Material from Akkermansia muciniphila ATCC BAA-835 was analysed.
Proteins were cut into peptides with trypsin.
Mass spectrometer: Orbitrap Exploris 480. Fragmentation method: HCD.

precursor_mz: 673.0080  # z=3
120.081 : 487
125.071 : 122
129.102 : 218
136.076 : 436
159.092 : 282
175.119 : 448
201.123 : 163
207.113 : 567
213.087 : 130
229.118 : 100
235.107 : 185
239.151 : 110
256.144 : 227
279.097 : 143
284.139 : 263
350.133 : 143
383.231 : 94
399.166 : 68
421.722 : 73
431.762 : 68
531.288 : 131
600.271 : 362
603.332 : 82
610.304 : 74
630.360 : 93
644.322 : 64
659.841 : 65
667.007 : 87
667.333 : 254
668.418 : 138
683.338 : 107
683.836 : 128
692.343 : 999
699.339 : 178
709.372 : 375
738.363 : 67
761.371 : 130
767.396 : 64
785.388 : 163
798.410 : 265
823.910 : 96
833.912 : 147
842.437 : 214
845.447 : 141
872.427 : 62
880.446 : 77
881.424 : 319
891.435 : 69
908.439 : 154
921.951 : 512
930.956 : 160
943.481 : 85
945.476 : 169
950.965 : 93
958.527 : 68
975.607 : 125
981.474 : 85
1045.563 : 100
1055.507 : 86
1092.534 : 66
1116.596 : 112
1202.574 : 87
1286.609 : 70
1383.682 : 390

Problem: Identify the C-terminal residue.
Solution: R, arginine.

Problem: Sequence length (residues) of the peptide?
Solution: A total of 16 residues.

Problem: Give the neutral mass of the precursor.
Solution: (m/z − 1.00728) × 3 = 2016.002 Da.

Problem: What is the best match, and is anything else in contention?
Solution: VRDNDVVFFFNFRADR (very strong, 99%)

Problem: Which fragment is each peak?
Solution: b2-NH3^2+ 120.08 | y1 175.12 | b2-NH3 239.15 | b5 600.27 | y9^2+ 610.30 | y10^2+ 659.84 | parent-H2O^3+ 667.01 | parent-NH3^3+ 667.33 | b6 699.34 | y11^2+ 709.37 | y6-NH3 761.37 | b7 798.41 | y13^2+ 823.91 | y14-H2O^2+ 872.43 | y14^2+ 881.42 | y7-NH3 908.44 | b15^2+ 921.95 | b8 945.48 | y15-NH3^2+ 950.97 | y8-NH3 1055.51 | b9 1092.53 | y9-NH3 1202.57

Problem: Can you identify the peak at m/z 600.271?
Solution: Assignment for m/z 600.271: b5, i.e. the first 5 residues (VRDND), charge 1+.